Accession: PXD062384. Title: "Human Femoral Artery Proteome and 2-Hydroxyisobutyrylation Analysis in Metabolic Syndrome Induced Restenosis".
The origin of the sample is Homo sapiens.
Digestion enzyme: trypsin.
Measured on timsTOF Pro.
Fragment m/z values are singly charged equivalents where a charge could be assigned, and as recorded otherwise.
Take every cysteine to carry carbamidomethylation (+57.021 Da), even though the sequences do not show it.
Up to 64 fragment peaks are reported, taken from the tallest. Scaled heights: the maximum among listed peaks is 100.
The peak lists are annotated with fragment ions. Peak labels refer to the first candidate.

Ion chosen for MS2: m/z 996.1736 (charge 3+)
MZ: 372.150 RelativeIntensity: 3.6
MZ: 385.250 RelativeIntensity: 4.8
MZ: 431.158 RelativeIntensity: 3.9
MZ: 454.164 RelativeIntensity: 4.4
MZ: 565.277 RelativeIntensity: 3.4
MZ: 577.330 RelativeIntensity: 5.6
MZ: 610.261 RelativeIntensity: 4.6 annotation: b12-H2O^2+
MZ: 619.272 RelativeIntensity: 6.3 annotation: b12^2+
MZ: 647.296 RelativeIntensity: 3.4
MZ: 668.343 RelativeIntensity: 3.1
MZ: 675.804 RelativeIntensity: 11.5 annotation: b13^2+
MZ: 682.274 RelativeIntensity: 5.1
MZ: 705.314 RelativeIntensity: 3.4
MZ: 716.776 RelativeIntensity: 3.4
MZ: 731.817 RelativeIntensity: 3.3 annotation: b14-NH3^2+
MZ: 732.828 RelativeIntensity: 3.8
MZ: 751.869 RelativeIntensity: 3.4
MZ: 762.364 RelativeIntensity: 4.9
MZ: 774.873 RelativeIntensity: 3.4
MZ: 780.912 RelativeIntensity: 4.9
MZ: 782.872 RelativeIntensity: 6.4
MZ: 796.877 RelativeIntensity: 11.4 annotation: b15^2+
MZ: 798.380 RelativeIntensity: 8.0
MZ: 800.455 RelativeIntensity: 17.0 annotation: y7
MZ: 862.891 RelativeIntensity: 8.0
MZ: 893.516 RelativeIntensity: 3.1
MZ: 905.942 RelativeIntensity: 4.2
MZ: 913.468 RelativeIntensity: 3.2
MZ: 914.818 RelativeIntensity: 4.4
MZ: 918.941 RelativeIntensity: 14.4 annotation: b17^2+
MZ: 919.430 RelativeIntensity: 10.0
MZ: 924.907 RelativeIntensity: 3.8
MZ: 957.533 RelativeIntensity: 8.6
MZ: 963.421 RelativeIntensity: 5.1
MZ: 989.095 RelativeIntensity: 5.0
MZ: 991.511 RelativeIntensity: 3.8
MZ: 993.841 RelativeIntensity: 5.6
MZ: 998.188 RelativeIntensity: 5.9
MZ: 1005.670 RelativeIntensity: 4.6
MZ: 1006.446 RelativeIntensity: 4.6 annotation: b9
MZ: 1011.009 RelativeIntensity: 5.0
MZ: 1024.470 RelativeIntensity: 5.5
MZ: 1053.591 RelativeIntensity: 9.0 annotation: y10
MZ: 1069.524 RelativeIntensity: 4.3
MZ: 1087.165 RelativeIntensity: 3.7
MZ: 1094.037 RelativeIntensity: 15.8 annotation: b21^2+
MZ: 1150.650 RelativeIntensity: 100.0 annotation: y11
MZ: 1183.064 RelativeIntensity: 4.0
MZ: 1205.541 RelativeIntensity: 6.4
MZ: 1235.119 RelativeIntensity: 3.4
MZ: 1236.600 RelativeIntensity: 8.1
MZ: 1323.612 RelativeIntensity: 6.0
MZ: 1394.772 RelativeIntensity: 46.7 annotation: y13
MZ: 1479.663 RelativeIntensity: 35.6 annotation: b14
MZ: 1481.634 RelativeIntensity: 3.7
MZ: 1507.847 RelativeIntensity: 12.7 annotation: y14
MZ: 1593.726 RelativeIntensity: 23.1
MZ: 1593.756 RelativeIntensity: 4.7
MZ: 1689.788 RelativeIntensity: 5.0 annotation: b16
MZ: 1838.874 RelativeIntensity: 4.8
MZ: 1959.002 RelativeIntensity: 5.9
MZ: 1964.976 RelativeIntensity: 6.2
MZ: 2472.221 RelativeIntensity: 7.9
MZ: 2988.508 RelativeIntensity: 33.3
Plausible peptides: {"ACPSHQPDISSGLELPFPPGVPTLDNIK": "probable"}
PTMs: only the fixed ones | Chemical formula: C133H208N34O42S | Calculated monoisotopic mass: 2985.4906 Da | Intensity explained: 51% | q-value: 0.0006 | Species: Homo sapiens | Residues the ladder does not order: A1-I9, S10-G12, P19-V21, P22-K28